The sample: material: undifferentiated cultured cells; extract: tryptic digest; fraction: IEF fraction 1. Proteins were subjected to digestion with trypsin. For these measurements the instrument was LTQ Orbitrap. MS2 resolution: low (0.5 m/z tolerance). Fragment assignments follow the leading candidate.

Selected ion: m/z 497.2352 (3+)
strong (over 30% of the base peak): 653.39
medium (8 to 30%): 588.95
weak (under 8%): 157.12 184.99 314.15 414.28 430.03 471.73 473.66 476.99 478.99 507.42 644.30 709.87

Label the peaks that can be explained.
b2 at 184.99 | y11+++ at 473.66 | y9++ at 588.95 | y10-H2O++ at 644.30 | y10++ at 653.39 | y11++ at 709.87

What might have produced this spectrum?
ALEYADFDKFDR
How sure: secure
Other possibilities: -

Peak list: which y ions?
y9, y10 and y11.